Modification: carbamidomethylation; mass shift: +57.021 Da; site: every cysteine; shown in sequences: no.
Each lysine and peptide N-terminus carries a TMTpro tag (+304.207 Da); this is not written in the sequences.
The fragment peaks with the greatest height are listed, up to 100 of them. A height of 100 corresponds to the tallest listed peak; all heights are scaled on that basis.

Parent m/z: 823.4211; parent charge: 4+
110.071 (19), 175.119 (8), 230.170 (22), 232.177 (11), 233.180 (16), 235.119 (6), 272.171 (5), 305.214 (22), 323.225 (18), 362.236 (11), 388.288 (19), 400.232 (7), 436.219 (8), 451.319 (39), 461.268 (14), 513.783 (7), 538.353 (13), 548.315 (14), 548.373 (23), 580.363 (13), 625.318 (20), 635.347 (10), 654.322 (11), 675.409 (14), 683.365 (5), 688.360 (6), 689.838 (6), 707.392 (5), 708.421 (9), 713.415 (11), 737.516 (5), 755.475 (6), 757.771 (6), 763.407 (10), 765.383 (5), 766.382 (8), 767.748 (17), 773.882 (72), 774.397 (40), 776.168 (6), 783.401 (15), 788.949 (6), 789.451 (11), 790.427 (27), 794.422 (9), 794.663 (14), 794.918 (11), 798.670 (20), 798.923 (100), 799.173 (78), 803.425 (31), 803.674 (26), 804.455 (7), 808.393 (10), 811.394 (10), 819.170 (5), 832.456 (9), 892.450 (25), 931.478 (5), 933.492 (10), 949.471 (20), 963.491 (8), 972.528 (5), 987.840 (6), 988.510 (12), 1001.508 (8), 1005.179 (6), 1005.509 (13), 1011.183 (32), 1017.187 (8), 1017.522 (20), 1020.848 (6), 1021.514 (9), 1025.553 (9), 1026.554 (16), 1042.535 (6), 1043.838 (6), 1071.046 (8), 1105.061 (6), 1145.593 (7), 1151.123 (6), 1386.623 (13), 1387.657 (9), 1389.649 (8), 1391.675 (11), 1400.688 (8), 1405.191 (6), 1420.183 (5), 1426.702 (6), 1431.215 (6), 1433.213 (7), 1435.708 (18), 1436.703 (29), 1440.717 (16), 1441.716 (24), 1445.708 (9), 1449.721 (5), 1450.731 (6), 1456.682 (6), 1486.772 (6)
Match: GWSQEGPVKS[+79.9663]PAECREEHSK [90%]
Chemical formula: C120[13C]21H224N33[15N]6O46PS | Monoisotopic mass: 3289.6373 Da | Precursor error: +5.5 ppm | Cleavages seen: 17 of 19 | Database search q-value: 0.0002 | Source protein: 182 kDa tankyrase-1-binding protein (TNKS1BP1, Q9C0C2) | Residues: 219-238
Annotated peaks:
- immonium H, 110.071
- cleaved tag, 305.214
- b1, 362.236
- y1, 451.319
- y2, 538.353
- b2, 548.315
- y7^2, 625.318
- b3, 635.347
- y3, 675.409
- y8^2, 689.838
- b4, 763.407
- y10^2, 773.882
- b9^2, 789.451
- precursor-98^4, 798.923
- precursor-98^4 iso1, 799.173
- y4, 804.455
- y11-98^2, 808.393
- b5, 892.450
- y5, 933.492
- b6, 949.471
- b13-98^2, 972.528
- b13^2, 1021.514
- b8, 1145.593
- y15-98^2, 1151.123
- y9, 1449.721
- y9 iso1, 1450.731

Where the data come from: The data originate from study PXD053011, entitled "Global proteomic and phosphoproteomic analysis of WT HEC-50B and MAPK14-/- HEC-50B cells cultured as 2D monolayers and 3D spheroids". The sample was obtained from Homo sapiens. Experimental condition: strain: HEC-50B; material: cells; time: 12 days culture; extract: phosphopeptides (Fe-NTA enrichment); mixed conditions: wild type and MAPK14 knockout, 2D monolayer and 3D spheroid; fraction: 1. Peptides were generated by digestion with trypsin. The measurements used Orbitrap Exploris 480 as the mass spectrometer and HCD for fragmentation.